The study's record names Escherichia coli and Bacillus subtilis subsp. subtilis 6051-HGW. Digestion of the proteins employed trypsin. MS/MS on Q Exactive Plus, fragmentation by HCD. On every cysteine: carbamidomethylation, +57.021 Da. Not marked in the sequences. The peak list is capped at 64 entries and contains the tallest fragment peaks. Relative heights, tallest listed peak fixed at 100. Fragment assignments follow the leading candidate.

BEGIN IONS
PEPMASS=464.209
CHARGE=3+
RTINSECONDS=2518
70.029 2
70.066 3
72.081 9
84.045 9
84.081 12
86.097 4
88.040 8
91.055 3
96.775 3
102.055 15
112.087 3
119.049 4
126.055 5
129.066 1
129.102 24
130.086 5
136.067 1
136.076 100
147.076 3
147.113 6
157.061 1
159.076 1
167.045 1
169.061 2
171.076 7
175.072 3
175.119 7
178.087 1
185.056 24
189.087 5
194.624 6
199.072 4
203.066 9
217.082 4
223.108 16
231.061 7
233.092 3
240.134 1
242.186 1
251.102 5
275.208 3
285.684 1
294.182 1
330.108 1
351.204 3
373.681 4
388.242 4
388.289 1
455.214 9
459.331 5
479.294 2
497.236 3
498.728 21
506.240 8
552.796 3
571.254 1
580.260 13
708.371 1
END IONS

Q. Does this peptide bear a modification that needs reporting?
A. No modification to report.

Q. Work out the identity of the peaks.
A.
mz,ion
147.113,y1
294.182,y2
351.204,y3
479.294,y4
708.371,y6
506.240,y9 2+
217.082,b2
129.102,y1-H2O
130.086,y1-NH3
497.236,y9-H2O 2+
199.072,b2-H2O
102.055,a1
189.087,a2
84.045,imm E-H2O
84.081,imm K-NH3
88.040,imm D
136.076,imm Y

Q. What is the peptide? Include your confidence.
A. ESYSSENDKGFK 0.99

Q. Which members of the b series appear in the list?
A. b2.

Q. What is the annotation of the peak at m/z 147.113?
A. Ion: y1. m/z: 147.113. Corresponds to the last residue (K), charge 1+.

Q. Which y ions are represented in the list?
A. y1, y2, y3, y4, y6 and y9.

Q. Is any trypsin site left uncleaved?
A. Missed cleavages: 1; C-terminal to K9.